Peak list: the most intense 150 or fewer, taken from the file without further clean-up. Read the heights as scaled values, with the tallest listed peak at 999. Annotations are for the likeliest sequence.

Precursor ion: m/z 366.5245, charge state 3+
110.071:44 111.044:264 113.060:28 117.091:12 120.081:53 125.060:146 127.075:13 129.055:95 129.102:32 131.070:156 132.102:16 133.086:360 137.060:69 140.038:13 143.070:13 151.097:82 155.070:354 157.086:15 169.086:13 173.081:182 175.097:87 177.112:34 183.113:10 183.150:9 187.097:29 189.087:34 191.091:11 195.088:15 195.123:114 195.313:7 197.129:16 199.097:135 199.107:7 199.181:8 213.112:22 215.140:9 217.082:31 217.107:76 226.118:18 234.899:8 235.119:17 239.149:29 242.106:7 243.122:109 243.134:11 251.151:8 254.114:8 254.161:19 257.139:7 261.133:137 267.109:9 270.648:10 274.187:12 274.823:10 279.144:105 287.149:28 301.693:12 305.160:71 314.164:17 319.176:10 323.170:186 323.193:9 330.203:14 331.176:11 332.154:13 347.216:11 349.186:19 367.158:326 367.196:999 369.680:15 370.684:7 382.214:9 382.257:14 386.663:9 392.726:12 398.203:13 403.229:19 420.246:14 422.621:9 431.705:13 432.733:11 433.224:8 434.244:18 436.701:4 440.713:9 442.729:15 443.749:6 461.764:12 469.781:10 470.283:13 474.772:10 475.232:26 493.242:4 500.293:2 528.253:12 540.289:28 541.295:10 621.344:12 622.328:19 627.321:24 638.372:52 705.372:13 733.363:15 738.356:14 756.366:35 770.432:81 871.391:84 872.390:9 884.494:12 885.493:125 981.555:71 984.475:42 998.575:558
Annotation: [(110.07, "imm. H"), (199.18, "a2"), (270.65, "y4²⁺"), (274.19, "y2"), (305.16, "y5-H2O²⁺"), (314.16, "y5²⁺"), (369.68, "y6-H2O²⁺"), (403.23, "y3"), (540.29, "y4"), (541.30, "y4 13C"), (627.32, "y5"), (738.36, "y6-H2O"), (756.37, "y6"), (871.39, "y7"), (872.39, "y7 13C"), (984.48, "y8")]
Leading candidate: ILDESHERV [0.90]
Molecular formula: C46H76N14O17
Calculated mass: 1096.5513 Da
Precursor mass error: +0.3 ppm
Cleavages seen: 7 of 8
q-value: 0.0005
Source protein: U6 snRNA-associated Sm-like protein LSm8 (LSM8, O95777)
Protein positions: 37-45
Taxon: Homo sapiens
Order taken from the database: R8-V9

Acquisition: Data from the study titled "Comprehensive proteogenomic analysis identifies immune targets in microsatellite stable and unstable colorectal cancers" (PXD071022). The sample comes from Homo sapiens. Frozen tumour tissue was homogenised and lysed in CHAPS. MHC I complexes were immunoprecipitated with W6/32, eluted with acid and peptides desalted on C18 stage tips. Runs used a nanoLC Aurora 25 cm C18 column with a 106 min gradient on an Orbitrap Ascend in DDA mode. Experimental condition: material: primary tumor tissue (colon); clinical group: colorectal adenocarcinoma; extract: HLA class I peptides (W6/32 immunoprecipitation). Protease digestion: not performed. Recorded on Orbitrap Ascend.